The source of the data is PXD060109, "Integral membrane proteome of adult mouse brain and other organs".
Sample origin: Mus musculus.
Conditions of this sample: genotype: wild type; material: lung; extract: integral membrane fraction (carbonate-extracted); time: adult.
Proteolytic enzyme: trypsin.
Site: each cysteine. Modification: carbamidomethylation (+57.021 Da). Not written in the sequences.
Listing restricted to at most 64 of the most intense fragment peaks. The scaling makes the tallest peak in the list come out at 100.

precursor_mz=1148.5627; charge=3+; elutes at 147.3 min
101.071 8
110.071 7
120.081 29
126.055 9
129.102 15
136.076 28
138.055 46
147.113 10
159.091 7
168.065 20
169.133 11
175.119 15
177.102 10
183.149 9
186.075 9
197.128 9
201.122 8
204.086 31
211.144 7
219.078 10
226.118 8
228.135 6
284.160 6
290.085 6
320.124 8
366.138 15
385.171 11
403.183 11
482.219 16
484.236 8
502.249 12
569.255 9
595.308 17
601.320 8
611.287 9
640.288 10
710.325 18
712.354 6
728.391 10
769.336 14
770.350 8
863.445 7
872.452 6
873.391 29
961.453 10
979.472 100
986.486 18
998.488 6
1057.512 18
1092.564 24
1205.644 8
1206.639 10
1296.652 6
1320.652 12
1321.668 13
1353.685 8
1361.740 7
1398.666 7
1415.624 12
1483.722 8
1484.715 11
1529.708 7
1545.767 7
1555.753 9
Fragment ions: y(1) at 147.113; y(5) at 640.288; y(6) at 769.336; y(6)^2+ at 385.171; y(8) at 979.472; y(9) at 1092.564; y(10) at 1205.644; y(11) at 1320.652; y(12) at 1483.722; b(3) at 320.124; y(1)-H2O at 129.102; y(8)-H2O at 961.453; a(2) at 177.102; int. PVS at 284.160; int. PIEND at 569.255; imm Q at 101.071; imm H at 110.071; imm F at 120.081; imm Y at 136.076; y(10) iso1 at 1206.639; y(12) iso1 at 1484.715
ID: GFDPVSTVLHELTFQAM[+15.9949]AYDLLPIENDTYK - fairly high
Chemical formula: C157H235N35O50S
Monoisotopic mass: 3442.6643 Da
Matched intensity: 40%
Backbone bonds with an ion: 9 of 29
Source protein: Syntaxin-binding protein 3 (Stxbp3, Q60770)
Position in protein: 241-270
Protein's organism: Mus musculus
Measured neutral mass: 3442.666 Da
Residues whose order the peaks leave open: G1-D3, P4-A18, P23-I24, N26-Y29